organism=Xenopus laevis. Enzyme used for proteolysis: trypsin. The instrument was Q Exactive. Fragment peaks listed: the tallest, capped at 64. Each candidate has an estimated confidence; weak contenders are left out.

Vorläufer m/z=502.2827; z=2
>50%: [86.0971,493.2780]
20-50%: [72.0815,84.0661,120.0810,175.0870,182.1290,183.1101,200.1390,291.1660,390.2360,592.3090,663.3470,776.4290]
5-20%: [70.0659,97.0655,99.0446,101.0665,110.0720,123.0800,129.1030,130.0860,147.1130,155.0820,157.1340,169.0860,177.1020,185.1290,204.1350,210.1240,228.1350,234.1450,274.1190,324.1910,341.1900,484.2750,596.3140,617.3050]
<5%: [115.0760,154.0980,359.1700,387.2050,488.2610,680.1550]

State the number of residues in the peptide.
9 amino acid residues.

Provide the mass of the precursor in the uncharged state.
Take the m/z, subtract 1.00728, multiply what remains by 2, and you get 1002.551 Da.

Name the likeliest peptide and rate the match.
1. QVLAW[Oxidation]VGSK - 0.90

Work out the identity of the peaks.
immonium V 72.08
immonium L/I 86.10
y1-H2O 129.10
y1-NH3 130.09
y1 147.11
internal LA-CO 157.13
internal LA 185.13
a2 200.14
b2-H2O 210.12
b2 228.14
y2 234.15
internal AW[Oxidation] 274.12
y3 291.17
b3-NH3 324.19
internal W[Oxidation]VG 359.17
internal LAW[Oxidation] 387.21
y4 390.24
parent-H2O 2+ 493.28
y5 592.31
b5-H2O 596.31
y6 663.35
y7 776.43

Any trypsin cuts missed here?
The peptide contains none.

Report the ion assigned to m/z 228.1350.
The signal at m/z 228.1350 is annotated b2: the first 2 residues (QV), charge 1+.

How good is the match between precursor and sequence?
Compared with the calculated m/z (502.2822), the error amounts to +1.0 ppm.